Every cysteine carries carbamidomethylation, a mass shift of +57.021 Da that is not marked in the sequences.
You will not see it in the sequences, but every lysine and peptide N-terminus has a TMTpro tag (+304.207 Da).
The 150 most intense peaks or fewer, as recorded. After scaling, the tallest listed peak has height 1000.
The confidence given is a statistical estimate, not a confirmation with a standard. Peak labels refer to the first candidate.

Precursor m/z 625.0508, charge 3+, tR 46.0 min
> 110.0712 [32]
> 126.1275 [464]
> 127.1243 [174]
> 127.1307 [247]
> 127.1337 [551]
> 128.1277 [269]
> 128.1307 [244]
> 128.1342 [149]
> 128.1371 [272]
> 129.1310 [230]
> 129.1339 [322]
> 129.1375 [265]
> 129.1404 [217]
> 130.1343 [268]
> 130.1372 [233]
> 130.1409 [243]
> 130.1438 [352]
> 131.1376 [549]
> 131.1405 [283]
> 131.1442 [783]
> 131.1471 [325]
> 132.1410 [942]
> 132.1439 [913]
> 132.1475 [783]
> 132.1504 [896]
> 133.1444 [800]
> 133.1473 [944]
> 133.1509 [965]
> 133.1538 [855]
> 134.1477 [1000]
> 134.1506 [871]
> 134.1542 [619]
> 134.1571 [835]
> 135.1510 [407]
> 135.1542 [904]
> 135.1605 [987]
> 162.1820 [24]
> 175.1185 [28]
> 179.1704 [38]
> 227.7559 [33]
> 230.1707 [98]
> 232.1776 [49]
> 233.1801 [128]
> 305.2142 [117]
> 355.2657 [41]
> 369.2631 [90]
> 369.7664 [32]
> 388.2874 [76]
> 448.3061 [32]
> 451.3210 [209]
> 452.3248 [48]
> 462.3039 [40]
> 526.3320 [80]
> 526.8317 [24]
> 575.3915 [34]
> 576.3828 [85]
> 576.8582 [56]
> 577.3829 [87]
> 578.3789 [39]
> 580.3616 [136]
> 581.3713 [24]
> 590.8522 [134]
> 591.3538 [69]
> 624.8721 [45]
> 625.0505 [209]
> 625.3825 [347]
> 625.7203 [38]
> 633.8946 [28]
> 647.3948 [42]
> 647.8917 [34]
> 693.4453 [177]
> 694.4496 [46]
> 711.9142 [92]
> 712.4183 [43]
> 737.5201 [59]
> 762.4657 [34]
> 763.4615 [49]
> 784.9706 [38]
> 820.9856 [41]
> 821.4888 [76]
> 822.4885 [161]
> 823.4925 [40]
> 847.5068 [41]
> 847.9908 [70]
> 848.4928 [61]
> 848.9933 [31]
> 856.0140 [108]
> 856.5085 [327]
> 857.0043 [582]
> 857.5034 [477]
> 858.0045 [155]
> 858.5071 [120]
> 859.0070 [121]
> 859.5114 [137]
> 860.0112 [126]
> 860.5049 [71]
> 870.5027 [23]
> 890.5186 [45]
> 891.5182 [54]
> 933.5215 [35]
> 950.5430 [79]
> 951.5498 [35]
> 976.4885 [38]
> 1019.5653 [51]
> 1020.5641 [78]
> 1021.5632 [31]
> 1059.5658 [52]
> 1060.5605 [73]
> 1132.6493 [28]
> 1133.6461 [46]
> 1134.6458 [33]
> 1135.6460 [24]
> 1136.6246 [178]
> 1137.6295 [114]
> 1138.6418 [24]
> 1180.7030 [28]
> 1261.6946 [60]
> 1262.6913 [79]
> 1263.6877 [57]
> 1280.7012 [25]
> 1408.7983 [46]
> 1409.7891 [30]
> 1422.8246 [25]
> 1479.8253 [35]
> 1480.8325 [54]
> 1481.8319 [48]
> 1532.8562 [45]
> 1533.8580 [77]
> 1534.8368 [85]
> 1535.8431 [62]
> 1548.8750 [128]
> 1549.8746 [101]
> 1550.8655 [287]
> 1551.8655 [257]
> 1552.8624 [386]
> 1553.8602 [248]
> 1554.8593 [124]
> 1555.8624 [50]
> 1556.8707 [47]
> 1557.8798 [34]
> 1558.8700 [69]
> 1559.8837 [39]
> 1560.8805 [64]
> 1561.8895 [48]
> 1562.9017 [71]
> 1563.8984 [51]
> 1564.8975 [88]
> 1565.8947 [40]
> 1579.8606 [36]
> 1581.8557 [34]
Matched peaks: 451.3210 = y1 | 580.3616 = y2 | 693.4453 = y3 | 822.4885 = y4 | 950.5430 = y5 | 1136.6246 = y6 | 737.5201 = b1 | 369.2631 = b1++ | 462.3039 = b2++ | 526.3320 = b3++ | 1180.7030 = b4 | 590.8522 = b4++ | 647.3948 = b5++ | 1422.8246 = b6 | 711.9142 = b6++ | 933.5215 = y5-NH3 | 625.0505 = prec+++ | 305.2142 = whole tag | 126.1275 = reporter | 127.1243 = reporter | 127.1307 = reporter | 127.1337 = reporter | 128.1277 = reporter | 128.1307 = reporter | 128.1342 = reporter | 128.1371 = reporter | 129.1310 = reporter | 129.1339 = reporter | 129.1375 = reporter | 129.1404 = reporter | 130.1343 = reporter | 130.1372 = reporter | 130.1409 = reporter | 130.1438 = reporter | 131.1376 = reporter | 131.1405 = reporter | 131.1442 = reporter | 131.1471 = reporter | 132.1410 = reporter | 132.1439 = reporter | 132.1475 = reporter | 132.1504 = reporter | 133.1444 = reporter | 133.1473 = reporter | 133.1509 = reporter | 133.1538 = reporter | 134.1477 = reporter | 134.1506 = reporter | 134.1542 = reporter | 134.1571 = reporter | 135.1510 = reporter | 135.1542 = reporter | 135.1605 = reporter | 369.7664 = b1++ isotope | 452.3248 = y1 isotope | 526.8317 = b3++ isotope | 591.3538 = b4++ isotope | 625.3825 = prec+++ isotope | 625.7203 = prec+++ 2nd isotope | 647.8917 = b5++ isotope | 694.4496 = y3 isotope | 712.4183 = b6++ isotope | 823.4925 = y4 isotope | 951.5498 = y5 isotope | 1137.6295 = y6 isotope | 1138.6418 = y6 2nd isotope
Proposed peptide: KWQELEK 99%
Calculated mass: 1872.1291 Da
Error: +0.8 ppm
Intensity explained: 75%
Cleavages seen: 6 of 6
Taxon: Homo sapiens
Order taken from the database: none

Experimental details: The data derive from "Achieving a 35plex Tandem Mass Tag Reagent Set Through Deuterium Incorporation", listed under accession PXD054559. Source species: Homo sapiens. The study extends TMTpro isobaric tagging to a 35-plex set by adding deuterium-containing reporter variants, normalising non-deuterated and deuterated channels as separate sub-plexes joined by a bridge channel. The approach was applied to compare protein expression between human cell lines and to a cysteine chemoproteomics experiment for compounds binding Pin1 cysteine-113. Sample details: material: cells. Protein cleavage by trypsin. Precursor fragmentation: HCD.